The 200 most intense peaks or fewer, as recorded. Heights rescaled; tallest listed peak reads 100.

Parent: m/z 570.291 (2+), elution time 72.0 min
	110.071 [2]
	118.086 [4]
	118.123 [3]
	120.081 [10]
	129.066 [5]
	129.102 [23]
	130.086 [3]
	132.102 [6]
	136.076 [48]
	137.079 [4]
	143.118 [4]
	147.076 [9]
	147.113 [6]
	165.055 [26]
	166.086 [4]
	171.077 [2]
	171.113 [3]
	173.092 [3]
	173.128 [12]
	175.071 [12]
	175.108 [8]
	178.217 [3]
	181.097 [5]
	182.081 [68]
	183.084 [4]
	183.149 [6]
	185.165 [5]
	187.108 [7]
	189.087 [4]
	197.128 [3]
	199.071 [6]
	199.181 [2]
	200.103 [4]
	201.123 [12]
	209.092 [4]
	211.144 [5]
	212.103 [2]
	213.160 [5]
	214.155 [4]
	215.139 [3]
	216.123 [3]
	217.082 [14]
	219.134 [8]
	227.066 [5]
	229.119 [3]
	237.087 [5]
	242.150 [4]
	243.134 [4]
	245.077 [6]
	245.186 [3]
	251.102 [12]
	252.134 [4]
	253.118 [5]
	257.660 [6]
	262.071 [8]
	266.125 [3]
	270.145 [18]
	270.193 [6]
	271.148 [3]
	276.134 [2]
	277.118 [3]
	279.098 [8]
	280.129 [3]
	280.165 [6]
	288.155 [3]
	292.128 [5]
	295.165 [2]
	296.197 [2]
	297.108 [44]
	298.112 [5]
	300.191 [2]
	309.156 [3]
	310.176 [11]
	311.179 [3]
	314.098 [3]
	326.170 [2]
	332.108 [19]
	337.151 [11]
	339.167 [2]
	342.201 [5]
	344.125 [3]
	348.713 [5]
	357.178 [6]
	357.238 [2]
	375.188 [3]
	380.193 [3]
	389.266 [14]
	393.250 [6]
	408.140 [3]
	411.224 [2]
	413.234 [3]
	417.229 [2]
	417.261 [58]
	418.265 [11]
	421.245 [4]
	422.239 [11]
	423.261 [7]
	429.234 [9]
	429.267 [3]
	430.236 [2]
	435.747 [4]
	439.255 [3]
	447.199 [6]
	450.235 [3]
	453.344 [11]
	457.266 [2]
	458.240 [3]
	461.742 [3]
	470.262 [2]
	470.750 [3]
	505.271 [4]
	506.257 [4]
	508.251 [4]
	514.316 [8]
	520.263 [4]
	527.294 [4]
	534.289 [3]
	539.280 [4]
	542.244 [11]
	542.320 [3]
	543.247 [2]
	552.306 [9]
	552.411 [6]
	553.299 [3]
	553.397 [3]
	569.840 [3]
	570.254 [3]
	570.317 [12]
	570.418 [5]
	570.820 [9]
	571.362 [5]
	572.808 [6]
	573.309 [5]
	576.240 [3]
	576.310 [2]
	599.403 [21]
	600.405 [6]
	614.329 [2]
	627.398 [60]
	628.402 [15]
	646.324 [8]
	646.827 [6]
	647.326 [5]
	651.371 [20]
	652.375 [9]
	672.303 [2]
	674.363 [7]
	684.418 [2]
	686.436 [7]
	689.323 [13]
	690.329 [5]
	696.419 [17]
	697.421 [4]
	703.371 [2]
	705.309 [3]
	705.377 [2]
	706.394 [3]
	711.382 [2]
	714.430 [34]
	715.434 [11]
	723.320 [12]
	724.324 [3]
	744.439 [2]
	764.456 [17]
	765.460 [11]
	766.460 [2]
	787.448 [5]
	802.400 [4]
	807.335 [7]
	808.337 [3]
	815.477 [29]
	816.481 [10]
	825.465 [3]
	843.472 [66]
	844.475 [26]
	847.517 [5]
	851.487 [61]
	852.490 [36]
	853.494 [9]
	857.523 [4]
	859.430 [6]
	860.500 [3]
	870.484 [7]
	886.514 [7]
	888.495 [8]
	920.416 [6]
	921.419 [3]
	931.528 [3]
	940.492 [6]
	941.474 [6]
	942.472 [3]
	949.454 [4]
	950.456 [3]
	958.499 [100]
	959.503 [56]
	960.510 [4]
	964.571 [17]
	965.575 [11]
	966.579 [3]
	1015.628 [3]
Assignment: RIFPLSEDY (confidence 99%)
Modified residues: none; Molecular formula: C53H78N12O16; Explained intensity: 52%; Bonds covered: 7 of 8; Organism: Homo sapiens
Fragment assignments: [(120.081, "imm F"), (136.076, "imm Y"), (137.079, "imm Y iso1"), (173.128, "internal LS-CO"), (182.081, "y1"), (183.084, "y1 iso1"), (183.149, "internal PL-CO"), (189.087, "internal SE-CO"), (199.071, "internal SE-H2O"), (201.123, "internal LS"), (211.144, "internal PL"), (217.082, "internal SE"), (227.066, "internal ED-H2O"), (245.077, "internal ED"), (257.660, "b4^2"), (270.193, "b2"), (279.098, "y2-H2O"), (297.108, "y2"), (298.112, "y2 iso1"), (314.098, "internal SED-H2O"), (332.108, "internal SED"), (348.713, "b6-H2O^2"), (389.266, "a3"), (408.140, "y3-H2O"), (413.234, "b7-H2O^2"), (417.261, "b3"), (418.265, "b3 iso1"), (422.239, "b7^2"), (470.750, "b8-H2O^2"), (514.316, "b4"), (542.244, "internal PLSED"), (543.247, "internal PLSED iso1"), (599.403, "a5"), (600.405, "a5 iso1"), (627.398, "b5"), (628.402, "b5 iso1"), (686.436, "a6"), (696.419, "b6-H2O"), (697.421, "b6-H2O iso1"), (705.309, "y6-H2O"), (714.430, "b6"), (715.434, "b6 iso1"), (723.320, "y6"), (724.324, "y6 iso1"), (815.477, "a7"), (816.481, "a7 iso1"), (825.465, "b7-H2O"), (843.472, "b7"), (844.475, "b7 iso1"), (940.492, "b8-H2O"), (941.474, "b8-NH3"), (942.472, "b8-NH3 iso1"), (958.499, "b8"), (959.503, "b8 iso1"), (960.510, "b8 iso2")]

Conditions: organism=Homo sapiens. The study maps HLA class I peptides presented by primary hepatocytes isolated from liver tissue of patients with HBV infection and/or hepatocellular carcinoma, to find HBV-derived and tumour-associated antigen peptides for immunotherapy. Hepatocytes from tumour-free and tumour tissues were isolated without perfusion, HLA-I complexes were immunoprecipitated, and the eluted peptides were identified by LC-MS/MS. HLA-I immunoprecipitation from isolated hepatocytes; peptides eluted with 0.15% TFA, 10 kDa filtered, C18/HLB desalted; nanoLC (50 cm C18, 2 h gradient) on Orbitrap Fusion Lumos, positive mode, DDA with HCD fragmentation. Recorded for this sample: extract: HLA-I bound peptides (immunoprecipitation). These are peptides measured without any protease digest. How were the spectra acquired? On Orbitrap Fusion Lumos, using HCD.